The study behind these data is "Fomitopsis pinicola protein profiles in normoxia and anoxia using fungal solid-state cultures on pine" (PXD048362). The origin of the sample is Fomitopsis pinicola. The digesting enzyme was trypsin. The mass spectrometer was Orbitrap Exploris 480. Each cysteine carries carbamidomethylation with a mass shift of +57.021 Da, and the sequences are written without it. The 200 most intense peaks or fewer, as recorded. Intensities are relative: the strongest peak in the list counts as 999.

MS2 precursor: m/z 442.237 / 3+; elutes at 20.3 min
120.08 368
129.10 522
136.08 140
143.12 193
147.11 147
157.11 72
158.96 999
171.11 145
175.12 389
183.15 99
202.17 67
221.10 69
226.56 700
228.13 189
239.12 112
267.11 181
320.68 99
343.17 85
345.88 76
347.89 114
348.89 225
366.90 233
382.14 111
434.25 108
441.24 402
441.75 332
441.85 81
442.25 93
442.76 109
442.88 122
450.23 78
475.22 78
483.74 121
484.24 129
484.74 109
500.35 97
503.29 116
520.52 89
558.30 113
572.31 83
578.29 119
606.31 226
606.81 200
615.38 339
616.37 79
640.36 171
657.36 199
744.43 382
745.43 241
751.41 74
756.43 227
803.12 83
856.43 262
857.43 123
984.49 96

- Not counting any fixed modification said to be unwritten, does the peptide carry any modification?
  Negative.

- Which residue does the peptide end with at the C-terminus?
  R = arginine.

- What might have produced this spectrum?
  LGGLQSEHQSLR [confident, 99%]

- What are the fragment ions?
  175.12: y1, 856.43: y7, 606.31: y11++, 606.81: y11++ 13C, 143.12: a2, 228.13: b3, 640.36: y5, 171.11: b2, 484.24: y8-NH3++, 857.43: y7 13C, 483.74: y8-H2O++, 503.29: y4, 484.74: y8-NH3++ 13C, 320.68: y5++, 984.49: y8, 157.11: y1-H2O
Apparently also in the isolation window: HEDVLLR [z=2] - 267.11: b2, 382.14: b3, 500.35: y4, 615.38: y5, 744.43: y6